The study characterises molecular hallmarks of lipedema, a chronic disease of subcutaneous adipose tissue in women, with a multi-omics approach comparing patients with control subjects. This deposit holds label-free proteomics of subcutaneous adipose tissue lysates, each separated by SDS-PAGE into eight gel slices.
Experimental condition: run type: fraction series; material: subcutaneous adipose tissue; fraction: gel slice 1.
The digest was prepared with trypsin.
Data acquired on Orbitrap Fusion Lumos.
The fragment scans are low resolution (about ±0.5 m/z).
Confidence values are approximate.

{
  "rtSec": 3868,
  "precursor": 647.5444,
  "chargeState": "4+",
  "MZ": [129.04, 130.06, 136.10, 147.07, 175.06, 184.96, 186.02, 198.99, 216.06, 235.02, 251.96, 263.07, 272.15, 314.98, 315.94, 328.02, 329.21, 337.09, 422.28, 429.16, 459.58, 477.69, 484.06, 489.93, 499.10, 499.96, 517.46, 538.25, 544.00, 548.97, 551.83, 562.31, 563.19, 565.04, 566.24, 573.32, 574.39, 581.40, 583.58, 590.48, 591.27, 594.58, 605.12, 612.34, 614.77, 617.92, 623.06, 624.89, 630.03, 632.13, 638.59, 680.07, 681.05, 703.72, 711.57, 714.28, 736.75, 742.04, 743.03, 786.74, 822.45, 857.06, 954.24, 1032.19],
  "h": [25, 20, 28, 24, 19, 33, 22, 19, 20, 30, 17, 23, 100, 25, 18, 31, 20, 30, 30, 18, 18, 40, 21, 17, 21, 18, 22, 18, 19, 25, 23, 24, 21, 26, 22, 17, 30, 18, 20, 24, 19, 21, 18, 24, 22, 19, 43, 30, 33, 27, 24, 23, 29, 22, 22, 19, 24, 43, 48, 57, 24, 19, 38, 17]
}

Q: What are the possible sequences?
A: ESM(+15.99)DTINHASQLVEQAHDM(+15.99)RDK
Confidence: 99%

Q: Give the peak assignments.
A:
  129.04 y1-H2O+
  147.07 y1+
  198.99 b2-H2O+
  551.83 b10++
  573.32 y9++
  594.58 y15+++
  623.06 y10++
  742.04 y19+++
  743.03 y12++
  786.74 y13++ or b14++
  822.45 y14++
  954.24 b17++

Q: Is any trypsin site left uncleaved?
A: 1 altogether: after R20.

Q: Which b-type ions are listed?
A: b10 and b17.

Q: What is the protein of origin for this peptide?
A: Laminin subunit alpha-4 (LAMA4, Q16363), residues 373 to 394.

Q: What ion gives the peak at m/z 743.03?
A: The signal at m/z 743.03 is annotated y12++: the last 12 residues (QLVEQAHDMRDK), charge 2+.